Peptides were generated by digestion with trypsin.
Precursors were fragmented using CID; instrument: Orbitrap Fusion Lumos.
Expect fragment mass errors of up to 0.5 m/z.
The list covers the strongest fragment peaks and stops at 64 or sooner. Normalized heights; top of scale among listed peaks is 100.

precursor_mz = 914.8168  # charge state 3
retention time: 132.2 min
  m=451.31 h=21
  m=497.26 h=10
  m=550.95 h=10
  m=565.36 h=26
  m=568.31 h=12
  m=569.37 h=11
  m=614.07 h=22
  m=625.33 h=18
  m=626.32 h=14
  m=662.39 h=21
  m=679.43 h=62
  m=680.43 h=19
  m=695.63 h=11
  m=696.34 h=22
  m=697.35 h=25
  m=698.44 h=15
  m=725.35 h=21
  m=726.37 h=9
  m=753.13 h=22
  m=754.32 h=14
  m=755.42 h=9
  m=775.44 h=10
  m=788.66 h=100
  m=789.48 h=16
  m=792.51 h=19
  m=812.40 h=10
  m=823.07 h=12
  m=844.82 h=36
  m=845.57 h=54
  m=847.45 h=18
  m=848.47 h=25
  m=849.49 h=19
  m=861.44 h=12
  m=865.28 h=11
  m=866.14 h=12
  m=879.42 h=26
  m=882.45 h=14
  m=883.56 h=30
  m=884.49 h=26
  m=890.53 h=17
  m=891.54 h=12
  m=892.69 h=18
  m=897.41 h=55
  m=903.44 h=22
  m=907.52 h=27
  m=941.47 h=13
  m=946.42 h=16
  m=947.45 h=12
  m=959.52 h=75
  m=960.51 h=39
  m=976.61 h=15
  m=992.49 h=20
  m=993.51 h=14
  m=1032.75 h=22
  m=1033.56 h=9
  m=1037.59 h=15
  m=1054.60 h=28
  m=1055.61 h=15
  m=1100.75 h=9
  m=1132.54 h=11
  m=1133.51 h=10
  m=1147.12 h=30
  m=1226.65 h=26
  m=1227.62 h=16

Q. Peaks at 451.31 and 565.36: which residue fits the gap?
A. With a residue mass of 114.04, asparagine (N) matches the gap of 114.05.

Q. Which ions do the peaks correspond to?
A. 451.31 y1, 565.36 y2, 679.43 y3, 792.51 y4, 907.52 y5, 1054.60 y6, 892.69 y13 2+, 725.35 b4, 812.40 b5, 959.52 b6, 1226.65 b9, 614.07 b9 2+, 695.63 b10 2+, 753.13 b11 2+, 788.66 b12 2+, 844.82 b13 2+, 1032.75 b16 2+, 662.39 y3-NH3, 775.44 y4-NH3, 890.53 y5-NH3, 1037.59 y6-NH3, 941.47 b6-H2O, 568.31 a3, 697.35 a4, 680.43 y3 isotope, 726.37 b4 isotope, 891.54 y5-NH3 isotope, 960.51 b6 isotope, 1055.61 y6 isotope, 1227.62 b9 isotope

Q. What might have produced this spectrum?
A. (+304.21)-YAGESFPGIYDALFDINNK(+304.21), almost certain, 99%

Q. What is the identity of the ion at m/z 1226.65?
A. m/z 1226.65 is due to b9, that is, the first 9 residues (YAGESFPGI), charge 1+.

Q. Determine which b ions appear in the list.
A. b4, b5, b6, b9, b10, b11, b12, b13 and b16.

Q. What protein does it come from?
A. Glutamate carboxypeptidase 2 (Folh1, P70627), residues 702 to 720.